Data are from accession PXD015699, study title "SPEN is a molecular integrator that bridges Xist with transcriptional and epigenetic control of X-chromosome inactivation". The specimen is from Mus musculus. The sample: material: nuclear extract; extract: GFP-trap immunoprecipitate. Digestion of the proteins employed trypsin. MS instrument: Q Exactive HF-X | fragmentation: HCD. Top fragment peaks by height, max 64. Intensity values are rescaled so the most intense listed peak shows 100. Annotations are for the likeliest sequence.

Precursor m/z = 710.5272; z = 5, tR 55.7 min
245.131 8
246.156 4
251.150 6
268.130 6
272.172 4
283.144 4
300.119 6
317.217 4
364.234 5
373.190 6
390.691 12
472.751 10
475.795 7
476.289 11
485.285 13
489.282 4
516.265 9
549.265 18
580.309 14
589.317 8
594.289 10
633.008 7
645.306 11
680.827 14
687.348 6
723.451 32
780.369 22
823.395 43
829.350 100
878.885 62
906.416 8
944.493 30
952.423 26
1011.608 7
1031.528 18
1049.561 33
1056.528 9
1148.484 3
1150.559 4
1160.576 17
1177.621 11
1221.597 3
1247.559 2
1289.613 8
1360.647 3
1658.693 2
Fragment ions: 944.493: y8 | 472.751: y8(2+) | 1031.528: y9 | 516.265: y9(2+) | 1160.576: y10 | 1289.613: y11 | 645.306: y11(2+) | 1360.647: y12 | 680.827: y12(2+) | 823.395: y15(2+) | 549.265: y15(3+) | 829.350: b15(2+) | 878.885: b16(2+) | 952.423: b17(2+) | 268.130: b3-H2O
Match: TPSSHSTDTRDEEVDVFPSTAEESPFSHTLSR (0.90)
PTMs: none
Error: +0.6 ppm
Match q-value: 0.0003
Source protein: Treslin (Ticrr, Q8BQ33)
Position in protein: 1844-1875
Organism: Mus musculus